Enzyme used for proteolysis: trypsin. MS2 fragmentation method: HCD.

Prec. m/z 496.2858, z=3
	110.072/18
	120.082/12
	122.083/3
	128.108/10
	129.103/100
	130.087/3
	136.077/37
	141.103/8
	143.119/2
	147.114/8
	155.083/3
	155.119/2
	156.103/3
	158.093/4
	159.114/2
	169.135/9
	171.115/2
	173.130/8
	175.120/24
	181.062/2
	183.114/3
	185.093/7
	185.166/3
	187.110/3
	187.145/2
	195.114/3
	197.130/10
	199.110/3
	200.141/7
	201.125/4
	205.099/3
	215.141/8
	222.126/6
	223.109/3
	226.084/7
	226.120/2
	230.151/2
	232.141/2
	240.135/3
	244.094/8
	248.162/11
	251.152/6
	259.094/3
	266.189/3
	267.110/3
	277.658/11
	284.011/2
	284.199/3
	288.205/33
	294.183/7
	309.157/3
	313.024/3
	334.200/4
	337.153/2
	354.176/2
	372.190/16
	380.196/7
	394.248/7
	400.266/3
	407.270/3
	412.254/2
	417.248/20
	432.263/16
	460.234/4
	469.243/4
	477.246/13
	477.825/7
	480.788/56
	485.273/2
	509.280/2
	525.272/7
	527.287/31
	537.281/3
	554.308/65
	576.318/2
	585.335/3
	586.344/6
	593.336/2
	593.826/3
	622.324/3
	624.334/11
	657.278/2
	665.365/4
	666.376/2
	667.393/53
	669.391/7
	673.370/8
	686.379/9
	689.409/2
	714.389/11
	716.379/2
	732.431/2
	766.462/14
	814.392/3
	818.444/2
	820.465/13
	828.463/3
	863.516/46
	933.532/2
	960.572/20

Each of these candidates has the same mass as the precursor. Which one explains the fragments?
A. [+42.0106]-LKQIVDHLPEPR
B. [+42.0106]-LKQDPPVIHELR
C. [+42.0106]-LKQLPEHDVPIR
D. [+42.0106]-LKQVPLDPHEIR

Choice B, [+42.0106]-LKQDPPVIHELR. For the b and y ions, the match counts are 5 for A, 19 for B, 6 for C and 10 for D.

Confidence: very strong
What each peak is: 110.072 is Imm-H; 128.108 is a1; 156.103 is b1; 158.093 is y1-NH3; 169.135 is internal PV-CO; 175.120 is y1; 195.114 is internal PP; 197.130 is internal PV; 244.094 is internal QD; 251.152 is internal IH; 266.189 is b2-H2O; 267.110 is internal HE; 277.658 is y4++; 284.199 is b2; 288.205 is y2; 294.183 is internal PPV; 334.200 is y5++; 372.190 is internal KQD; 380.196 is internal IHE; 394.248 is b3-H2O; 407.270 is internal PPVI; 412.254 is b3; 417.248 is y3; 432.263 is y7++; 469.243 is internal KQDP; 480.788 is y8++; 509.280 is b4-H2O; 527.287 is b4; 537.281 is y4-NH3; 554.308 is y4; 576.318 is internal PVIHE; 624.334 is b5; 666.376 is y11++; 667.393 is y5; 673.370 is internal PPVIHE; 766.462 is y6; 820.465 is b7; 863.516 is y7; 960.572 is y8